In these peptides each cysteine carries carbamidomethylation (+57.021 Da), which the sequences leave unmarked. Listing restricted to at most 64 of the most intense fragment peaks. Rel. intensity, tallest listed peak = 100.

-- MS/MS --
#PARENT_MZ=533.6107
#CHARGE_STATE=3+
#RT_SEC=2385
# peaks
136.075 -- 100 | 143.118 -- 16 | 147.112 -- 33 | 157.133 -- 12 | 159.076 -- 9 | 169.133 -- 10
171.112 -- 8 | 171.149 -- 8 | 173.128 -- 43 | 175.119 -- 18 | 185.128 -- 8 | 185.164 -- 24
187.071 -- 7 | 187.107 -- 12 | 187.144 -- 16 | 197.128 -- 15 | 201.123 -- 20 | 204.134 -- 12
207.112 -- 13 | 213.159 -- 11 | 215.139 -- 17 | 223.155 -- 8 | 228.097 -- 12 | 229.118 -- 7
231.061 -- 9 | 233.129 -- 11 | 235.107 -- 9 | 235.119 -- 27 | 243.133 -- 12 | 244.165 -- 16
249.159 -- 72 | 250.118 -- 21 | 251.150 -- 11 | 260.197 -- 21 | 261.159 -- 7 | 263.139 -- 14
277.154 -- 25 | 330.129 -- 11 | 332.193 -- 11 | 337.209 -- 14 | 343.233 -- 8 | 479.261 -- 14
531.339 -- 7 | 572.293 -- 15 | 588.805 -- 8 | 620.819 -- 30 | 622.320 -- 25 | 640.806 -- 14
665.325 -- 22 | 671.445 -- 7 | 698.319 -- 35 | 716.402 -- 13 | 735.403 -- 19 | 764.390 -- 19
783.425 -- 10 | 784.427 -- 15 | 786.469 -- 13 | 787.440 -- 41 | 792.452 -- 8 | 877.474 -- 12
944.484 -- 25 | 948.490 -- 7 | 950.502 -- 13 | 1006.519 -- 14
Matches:
1. GSTIPHEIVGEFGAGK [0.99]
Modifications: none; Molecular formula: C71H111N19O23; Theoretical neutral mass: 1597.8100 Da; Intensity explained: 18%; Bonds covered: 10 of 15; Neutral mass: 1597.810 Da; Order not fixed by the main ion series: G1-I4, G10-E11, G13-A14
What each peak is: y(1) (147.112) | y(12)^2 (620.819) | y(7) (665.325) | y(8) (764.390) | y(11)^2 (572.293) | y(10) (1006.519) | y(5) (479.261) | y(9) (877.474) | b(3)-H2O (228.097) | y(2)-NH3 (187.107) | y(2) (204.134) | y(4) (332.193)

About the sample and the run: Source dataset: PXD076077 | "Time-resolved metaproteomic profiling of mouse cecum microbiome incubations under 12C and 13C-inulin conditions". Proteolysis was carried out with trypsin. Run on Orbitrap Fusion, fragmented with HCD.